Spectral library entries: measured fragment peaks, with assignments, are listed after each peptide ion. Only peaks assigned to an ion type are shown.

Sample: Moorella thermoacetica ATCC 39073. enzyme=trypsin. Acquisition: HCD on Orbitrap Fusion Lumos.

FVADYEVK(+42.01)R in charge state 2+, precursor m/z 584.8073
120.081  29 (F immonium); 136.076  11 (Y immonium)
143.118  3 (K(ac) immonium); 171.113  2 (int(VA))
175.119  13 (y1); 187.071  2 (int(AD))
219.149  61 (a2); 247.144  16 (b2)
328.197  4 (y2-NH3); 345.224  3 (y2)
444.293  9 (y3); 573.337  10 (y4)
736.400  31 (y5); 851.426  22 (y6)
922.463  100 (y7)
Reliability: 90%

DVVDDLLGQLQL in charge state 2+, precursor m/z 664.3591
132.103  13 (y1); 187.108  100 (a2)
215.103  60 (b2); 242.150  88 (y2-H2O)
243.133  43 (y2-NH3); 260.162  21 (y2)
314.174  12 (b3); 544.222  29 (b5)
657.310  37 (b6); 770.399  16 (b7)
Reliability: 99%

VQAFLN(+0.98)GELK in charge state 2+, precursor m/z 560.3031
120.081  30 (F immonium); 129.103  24 (y1-H2O)
147.113  22 (y1); 211.108  27 (b2-NH3)
228.134  60 (b2); 260.198  19 (y2)
299.172  24 (b3); 446.263  29 (y4)
674.376  30 (y6); 821.439  34 (y7)
874.465  14 (y8-H2O); 892.479  100 (y8)
1003.508  18 (y9-NH3)
Reliability: 85%

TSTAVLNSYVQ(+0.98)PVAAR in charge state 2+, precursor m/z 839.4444
136.076  15 (Y immonium); 171.076  11 (b2-H2O)
175.119  28 (y1); 272.125  29 (b3-H2O)
272.161  22 (int(TAV)); 317.193  12 (y3)
343.161  46 (b4-H2O); 361.175  31 (b4)
432.244  8 (a5); 442.232  18 (b5-H2O)
460.245  15 (b5); 513.315  52 (y5)
642.363  26 (y6); 741.428  32 (y7)
904.495  33 (y8); 991.515  39 (y9)
1088.540  20 (y10-NH3); 1105.564  100 (y10)
1201.639  17 (y11-NH3); 1218.641  91 (y11)
1317.717  19 (y12)
Reliability: 99%